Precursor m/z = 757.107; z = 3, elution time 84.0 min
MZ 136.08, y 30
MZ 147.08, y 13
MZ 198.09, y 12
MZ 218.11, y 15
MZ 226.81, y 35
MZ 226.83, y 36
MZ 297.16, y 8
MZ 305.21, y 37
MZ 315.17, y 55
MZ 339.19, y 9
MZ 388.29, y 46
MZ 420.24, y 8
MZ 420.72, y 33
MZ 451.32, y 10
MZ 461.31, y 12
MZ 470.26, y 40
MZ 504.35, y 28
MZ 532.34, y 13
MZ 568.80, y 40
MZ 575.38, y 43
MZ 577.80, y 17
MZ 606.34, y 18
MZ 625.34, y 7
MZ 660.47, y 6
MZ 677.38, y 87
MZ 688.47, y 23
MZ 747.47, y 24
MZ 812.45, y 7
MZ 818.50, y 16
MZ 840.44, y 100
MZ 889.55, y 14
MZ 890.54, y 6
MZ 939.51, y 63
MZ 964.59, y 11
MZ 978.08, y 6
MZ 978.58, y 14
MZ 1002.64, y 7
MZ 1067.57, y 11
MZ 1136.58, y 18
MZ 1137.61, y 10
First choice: [TMTpro]-DSVAYVQSLLAAK[TMTpro]PAQ, almost certain, 99%
Elemental formula: C90[13C]14H171N21[15N]4O30; Matched intensity: 63%; Backbone bonds with an ion: 12 of 15; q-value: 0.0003; Protein: Thiol:disulfide interchange protein tlpA (resA, Q6MJ38)
Fragment assignments:
ion	m/z
y(1) +Q	147.08
y(2) +A	218.11
y(3) +P	315.17
y(4) +K[TMTpro]	747.47
y(5) +A	818.50
y(7) +LA	1002.64
b(1) +[TMTpro]-D	420.24
b(3) +SV	606.34
b(4) +A	677.38
b(5) +Y	840.44
b(6) +V	939.51
b(7) +Q	1067.57
b(13)^2	978.08
y(3)-18	297.16
b(8)-18	1136.58
int(AK[TMTpro])	504.35
int(AAK[TMTpro])	575.38
int(LAAK[TMTpro])	688.47
immonium Y	136.08
cleaved tag	305.21
b(13)^2 iso1	978.58

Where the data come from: Source species: Bdellovibrio bacteriovorus HD100. For digestion, trypsin was used. The peptides were measured on Orbitrap Fusion Lumos.